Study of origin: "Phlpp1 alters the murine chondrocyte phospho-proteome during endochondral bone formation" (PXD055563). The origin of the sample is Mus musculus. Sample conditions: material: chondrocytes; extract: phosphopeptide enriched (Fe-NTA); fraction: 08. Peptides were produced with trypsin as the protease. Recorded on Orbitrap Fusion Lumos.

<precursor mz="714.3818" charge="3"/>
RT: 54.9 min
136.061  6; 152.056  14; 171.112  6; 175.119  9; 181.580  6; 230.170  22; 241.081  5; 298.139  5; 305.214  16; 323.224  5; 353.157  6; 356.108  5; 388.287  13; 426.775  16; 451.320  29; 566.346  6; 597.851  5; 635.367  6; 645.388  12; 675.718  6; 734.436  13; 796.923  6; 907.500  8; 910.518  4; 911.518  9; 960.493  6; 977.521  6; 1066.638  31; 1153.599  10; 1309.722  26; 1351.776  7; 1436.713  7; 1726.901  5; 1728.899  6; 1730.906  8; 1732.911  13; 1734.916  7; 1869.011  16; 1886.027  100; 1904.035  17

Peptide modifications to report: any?
Yes, modified as follows: a TMTpro tag on the N-terminus, a TMTpro tag on K1, phosphorylation on S8 and a TMTpro tag on K10.

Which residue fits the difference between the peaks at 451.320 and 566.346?
The gap comes to 115.026. The residue that fits is aspartate (D), residue mass 115.027.

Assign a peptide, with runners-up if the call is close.
[TMTpro]-K[TMTpro]DVDQDVS[Phospho]DK[TMTpro] (confident)

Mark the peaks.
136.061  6 none; 152.056  14 none; 171.112  6 none; 175.119  9 none; 181.580  6 none; 230.170  22 none; 241.081  5 none; 298.139  5 none; 305.214  16 cleaved tag; 323.224  5 none; 353.157  6 none; 356.108  5 none; 388.287  13 none; 426.775  16 b2++; 451.320  29 y1; 566.346  6 y2; 597.851  5 b5++; 635.367  6 y3-H3PO4; 645.388  12 none; 675.718  6 none; 734.436  13 y4-H3PO4; 796.923  6 b9-H3PO4++; 907.500  8 none; 910.518  4 none; 911.518  9 none; 960.493  6 none; 977.521  6 y6-H3PO4; 1066.638  31 b4; 1153.599  10 none; 1309.722  26 b6; 1351.776  7 none; 1436.713  7 none; 1726.901  5 none; 1728.899  6 none; 1730.906  8 none; 1732.911  13 none; 1734.916  7 none; 1869.011  16 none; 1886.027  100 none; 1904.035  17 none

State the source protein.
17S U2 SnRNP complex component HTATSF1 (Htatsf1, Q8BGC0), residues 571 to 580.